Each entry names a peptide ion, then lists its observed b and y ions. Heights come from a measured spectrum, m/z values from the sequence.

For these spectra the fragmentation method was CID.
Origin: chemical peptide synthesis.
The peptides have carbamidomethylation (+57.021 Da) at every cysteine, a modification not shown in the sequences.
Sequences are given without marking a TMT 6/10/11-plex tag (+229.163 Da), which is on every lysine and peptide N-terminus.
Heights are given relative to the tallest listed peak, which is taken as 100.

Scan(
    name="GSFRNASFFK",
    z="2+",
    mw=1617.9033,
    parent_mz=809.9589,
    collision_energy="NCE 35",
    mass=np.array([376.276,521.292,523.344,622.325,623.351,666.867,670.413,677.393,757.445,791.436,828.482,862.473,942.525,949.505,1096.574,1243.642,1245.694,1332.726]),
    I=np.array([100,12,62,25,25,25,50,50,75,88,50,12,88,12,38,75,12,12]),
    assignment=["y1","b3","y2","b9^2+","y8^2+","y9^2+","y3","b4","y4","b5","y5","b6","y6","b7","b8","b9","y8","y9"]
)

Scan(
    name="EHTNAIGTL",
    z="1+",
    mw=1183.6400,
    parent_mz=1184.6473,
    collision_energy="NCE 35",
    mass=np.array([359.213,496.272,597.319,711.362,782.399,826.442,895.484,952.505,1053.553]),
    I=np.array([2,9,8,28,75,13,100,26,18]),
    assignment=["b1","b2","b3","b4","b5","y8","b6","b7","b8"]
)

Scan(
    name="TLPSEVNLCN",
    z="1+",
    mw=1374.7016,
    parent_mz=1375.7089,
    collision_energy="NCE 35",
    mass=np.array([444.302,541.355,628.387,757.429,856.498,932.414,970.541,1045.498,1083.625,1243.655]),
    I=np.array([24,2,9,63,59,44,68,23,100,100]),
    assignment=["b2","b3","b4","b5","b6","y8","b7","y9","b8","b9"]
)

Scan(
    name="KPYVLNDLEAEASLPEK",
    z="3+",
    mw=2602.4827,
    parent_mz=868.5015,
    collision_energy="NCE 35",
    mass=np.array([376.276,505.318,601.827,602.371,701.429,715.455,765.950,801.469,802.487,847.544,873.524,901.509,945.025,1001.567,1002.567,1059.697,1073.604,1202.647,1315.731]),
    I=np.array([7,2,3,100,7,12,16,20,25,2,6,22,18,37,18,1,4,2,1]),
    assignment=["y1","y2","y9^2+","y3","b8^2+","y4","b9^2+","b10^2+","y5","b3","y6","b12^2+","b13^2+","b14^2+","y7","b5","y8","y9","y10"]
)

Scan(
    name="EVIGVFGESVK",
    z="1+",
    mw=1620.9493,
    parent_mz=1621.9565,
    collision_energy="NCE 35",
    mass=np.array([458.281,475.344,562.376,571.365,628.387,691.419,727.455,748.440,874.524,895.509,931.545,994.577,1051.599,1060.588,1147.620,1164.683,1246.688,1263.751]),
    I=np.array([7,7,36,24,44,10,62,40,50,74,26,15,100,86,70,54,44,79]),
    assignment=["b2","y2","y3","b3","b4","y4","b5","y5","b6","y6","b7","y7","y8","b8","b9","y9","b10","y10"]
)

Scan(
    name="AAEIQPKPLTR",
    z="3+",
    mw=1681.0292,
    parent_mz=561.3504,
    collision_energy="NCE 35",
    mass=np.array([175.119,276.167,301.207,372.244,470.811,486.303,501.287,534.840,591.382,598.874,614.371,647.400,655.903,691.422,742.430,754.466,843.561,940.614,1068.673,1181.757]),
    I=np.array([8,2,9,9,32,25,70,10,79,100,28,2,9,28,27,57,2,24,2,1]),
    assignment=["y1","y2","b1","b2","y6^2+","y4","b3","y7^2+","y8^2+","b7^2+","b4","b8^2+","y9^2+","y10^2+","b5","b10^2+","y5","y6","y7","y8"]
)

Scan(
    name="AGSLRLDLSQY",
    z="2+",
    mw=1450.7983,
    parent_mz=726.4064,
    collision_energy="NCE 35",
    mass=np.array([301.207,310.140,358.229,397.172,414.269,445.261,471.782,504.280,510.256,528.324,547.796,558.345,571.840,576.306,625.283,635.869,714.446,738.367,827.530,894.468,942.557,1007.552,1055.641,1094.584,1142.673,1151.605,1270.732]),
    I=np.array([7,2,13,2,5,8,100,1,3,18,2,12,24,7,8,98,20,2,6,6,16,5,6,4,6,12,2]),
    assignment=["b1","y2","b2","y3","b6^2+","b3","b7^2+","y8^2+","y4","b8^2+","y9^2+","b4","b9^2+","y10^2+","y5","b10^2+","b5","y6","b6","y7","b7","y8","b8","y9","b9","y10","b10"]
)

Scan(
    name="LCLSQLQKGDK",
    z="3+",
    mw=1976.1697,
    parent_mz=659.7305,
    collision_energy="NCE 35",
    mass=np.array([343.254,376.276,453.295,491.303,503.285,517.324,548.324,573.866,616.369,637.895,681.411,703.401,715.434,737.953,743.944,801.458,817.969,831.460,905.582,944.544,1033.641,1072.602,1146.725,1274.783]),
    I=np.array([11,44,9,3,11,7,16,9,8,14,18,6,19,7,4,100,46,12,6,7,2,5,1,1]),
    assignment=["b1","y1","y4^2+","y2","b2","y5^2+","y3","y6^2+","b3","y7^2+","y8^2+","b4","b8^2+","y9^2+","b9^2+","b10^2+","y10^2+","b5","y4","b6","y5","b7","y6","y7"]
)

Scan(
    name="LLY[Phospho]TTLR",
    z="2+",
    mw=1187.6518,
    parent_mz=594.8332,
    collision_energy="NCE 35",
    mass=np.array([175.119,288.203,343.254,389.251,423.710,456.338,490.298,699.368,733.328,800.416,846.412,901.463,1014.547]),
    I=np.array([32,36,59,8,2,35,13,32,32,21,100,56,67]),
    assignment=["y1","y2","b1","y3","y6^2+","b2","y4","b3","y5","b4","y6","b5","b6"]
)